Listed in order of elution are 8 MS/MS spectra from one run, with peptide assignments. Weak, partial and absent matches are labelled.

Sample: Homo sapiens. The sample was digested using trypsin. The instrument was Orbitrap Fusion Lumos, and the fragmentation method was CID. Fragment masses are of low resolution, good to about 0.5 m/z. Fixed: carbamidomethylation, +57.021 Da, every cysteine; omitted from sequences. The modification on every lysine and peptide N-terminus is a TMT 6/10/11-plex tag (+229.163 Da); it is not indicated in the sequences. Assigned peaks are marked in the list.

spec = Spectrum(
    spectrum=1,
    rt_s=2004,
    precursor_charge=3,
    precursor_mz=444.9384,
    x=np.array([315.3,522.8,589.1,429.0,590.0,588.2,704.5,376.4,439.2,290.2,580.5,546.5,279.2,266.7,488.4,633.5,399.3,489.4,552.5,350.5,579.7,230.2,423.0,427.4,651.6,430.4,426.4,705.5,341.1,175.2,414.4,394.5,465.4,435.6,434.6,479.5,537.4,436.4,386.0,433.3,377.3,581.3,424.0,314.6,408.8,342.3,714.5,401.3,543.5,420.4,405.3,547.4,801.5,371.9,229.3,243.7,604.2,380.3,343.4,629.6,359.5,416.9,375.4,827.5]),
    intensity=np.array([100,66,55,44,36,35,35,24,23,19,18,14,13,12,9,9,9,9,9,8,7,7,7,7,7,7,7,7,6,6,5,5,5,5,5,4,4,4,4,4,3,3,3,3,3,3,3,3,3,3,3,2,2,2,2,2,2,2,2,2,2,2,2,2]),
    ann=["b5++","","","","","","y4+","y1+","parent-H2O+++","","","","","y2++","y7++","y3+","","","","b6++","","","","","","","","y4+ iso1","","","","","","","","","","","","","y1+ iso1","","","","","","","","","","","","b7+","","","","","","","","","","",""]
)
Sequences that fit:
#1 GAAEAATRK (confidence 60%)

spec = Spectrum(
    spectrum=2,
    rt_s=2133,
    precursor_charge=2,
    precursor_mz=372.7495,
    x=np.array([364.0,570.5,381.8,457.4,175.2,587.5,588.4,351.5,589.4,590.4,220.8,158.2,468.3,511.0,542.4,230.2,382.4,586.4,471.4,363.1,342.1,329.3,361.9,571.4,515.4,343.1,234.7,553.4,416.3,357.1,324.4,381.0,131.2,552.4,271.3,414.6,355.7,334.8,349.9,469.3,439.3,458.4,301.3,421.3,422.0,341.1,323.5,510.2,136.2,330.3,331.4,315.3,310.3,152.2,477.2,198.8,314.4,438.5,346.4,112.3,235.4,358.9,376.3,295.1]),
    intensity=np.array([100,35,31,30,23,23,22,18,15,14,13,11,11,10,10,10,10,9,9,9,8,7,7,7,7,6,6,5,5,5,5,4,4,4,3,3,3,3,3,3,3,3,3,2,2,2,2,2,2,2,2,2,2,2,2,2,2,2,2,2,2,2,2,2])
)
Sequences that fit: not identified

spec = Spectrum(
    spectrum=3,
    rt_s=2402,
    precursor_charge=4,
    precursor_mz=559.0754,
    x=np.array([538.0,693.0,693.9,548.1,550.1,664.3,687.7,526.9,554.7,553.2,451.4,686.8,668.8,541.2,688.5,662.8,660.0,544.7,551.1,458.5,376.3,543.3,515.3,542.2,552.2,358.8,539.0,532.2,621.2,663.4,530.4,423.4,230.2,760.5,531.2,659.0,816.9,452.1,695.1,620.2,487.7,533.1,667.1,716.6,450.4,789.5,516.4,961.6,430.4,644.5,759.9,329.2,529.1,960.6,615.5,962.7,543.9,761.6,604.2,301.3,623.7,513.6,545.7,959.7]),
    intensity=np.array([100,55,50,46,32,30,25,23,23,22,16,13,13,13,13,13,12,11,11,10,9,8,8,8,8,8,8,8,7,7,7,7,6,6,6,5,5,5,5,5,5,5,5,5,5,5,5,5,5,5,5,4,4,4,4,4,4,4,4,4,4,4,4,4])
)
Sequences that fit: no peptide assigned

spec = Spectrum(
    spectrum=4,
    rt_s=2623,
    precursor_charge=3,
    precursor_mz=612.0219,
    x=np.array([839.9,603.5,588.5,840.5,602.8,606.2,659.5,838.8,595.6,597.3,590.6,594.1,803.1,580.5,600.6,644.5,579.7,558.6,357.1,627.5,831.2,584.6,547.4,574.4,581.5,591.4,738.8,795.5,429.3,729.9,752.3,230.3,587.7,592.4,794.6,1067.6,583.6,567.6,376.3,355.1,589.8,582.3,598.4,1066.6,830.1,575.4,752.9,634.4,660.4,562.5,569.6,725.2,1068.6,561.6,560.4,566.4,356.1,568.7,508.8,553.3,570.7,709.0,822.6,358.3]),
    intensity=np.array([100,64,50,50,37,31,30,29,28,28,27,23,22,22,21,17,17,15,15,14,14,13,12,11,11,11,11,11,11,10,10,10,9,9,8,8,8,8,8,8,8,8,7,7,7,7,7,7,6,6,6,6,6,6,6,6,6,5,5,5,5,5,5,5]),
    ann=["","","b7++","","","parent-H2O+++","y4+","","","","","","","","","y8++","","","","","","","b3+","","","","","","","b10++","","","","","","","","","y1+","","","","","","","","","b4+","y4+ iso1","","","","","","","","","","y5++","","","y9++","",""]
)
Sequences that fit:
#1 TSESPSKPGEK (confidence 95%)

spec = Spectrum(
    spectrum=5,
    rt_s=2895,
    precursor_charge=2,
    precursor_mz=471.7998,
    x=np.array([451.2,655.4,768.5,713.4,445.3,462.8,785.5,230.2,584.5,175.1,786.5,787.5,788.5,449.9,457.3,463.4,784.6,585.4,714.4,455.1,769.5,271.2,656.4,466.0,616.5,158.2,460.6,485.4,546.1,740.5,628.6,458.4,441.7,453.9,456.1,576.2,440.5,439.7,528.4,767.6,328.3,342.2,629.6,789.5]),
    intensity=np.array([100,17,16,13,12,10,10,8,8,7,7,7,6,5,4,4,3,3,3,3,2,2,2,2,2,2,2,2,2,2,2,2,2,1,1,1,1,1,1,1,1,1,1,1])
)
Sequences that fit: no reliable match

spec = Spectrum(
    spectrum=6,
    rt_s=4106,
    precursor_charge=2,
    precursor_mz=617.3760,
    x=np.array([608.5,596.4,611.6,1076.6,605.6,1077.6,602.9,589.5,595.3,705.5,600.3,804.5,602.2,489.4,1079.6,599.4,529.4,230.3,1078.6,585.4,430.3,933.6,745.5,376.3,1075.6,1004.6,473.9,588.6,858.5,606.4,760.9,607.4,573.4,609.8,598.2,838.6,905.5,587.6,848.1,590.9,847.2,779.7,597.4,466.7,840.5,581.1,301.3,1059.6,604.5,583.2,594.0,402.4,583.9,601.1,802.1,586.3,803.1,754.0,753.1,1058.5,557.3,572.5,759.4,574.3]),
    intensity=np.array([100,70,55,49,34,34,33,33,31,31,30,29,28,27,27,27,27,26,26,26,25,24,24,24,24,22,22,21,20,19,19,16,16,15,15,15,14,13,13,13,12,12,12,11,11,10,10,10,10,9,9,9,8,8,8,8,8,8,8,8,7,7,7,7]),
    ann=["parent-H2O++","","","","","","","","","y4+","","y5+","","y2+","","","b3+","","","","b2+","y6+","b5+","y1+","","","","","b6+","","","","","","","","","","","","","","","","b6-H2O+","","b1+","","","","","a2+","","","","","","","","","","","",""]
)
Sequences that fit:
#1 AEVSELK (confidence 50%)

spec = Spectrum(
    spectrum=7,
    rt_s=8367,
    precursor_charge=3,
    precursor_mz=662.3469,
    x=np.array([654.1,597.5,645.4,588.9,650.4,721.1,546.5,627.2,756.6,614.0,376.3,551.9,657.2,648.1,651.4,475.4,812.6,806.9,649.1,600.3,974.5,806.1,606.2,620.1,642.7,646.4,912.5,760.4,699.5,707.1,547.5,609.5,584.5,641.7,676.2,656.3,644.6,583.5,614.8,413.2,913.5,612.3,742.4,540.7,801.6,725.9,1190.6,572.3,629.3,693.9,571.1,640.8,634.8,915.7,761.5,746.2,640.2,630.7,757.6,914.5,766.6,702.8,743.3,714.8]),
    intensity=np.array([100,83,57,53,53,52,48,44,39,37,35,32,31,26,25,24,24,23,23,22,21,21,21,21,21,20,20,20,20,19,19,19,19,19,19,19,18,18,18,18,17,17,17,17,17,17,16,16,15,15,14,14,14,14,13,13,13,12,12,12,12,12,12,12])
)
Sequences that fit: unassigned

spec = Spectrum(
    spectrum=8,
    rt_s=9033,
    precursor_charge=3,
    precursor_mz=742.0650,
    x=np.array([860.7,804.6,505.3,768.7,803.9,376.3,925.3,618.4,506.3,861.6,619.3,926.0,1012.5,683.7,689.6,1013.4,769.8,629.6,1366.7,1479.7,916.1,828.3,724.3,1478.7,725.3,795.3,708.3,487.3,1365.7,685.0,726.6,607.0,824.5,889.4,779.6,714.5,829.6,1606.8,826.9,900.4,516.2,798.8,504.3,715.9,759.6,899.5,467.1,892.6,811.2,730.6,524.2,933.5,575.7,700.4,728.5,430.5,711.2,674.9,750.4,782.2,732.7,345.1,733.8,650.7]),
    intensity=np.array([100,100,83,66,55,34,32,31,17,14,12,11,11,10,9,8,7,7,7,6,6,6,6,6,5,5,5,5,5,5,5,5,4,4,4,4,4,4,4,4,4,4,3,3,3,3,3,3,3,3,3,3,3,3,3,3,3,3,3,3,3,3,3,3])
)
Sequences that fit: no confident match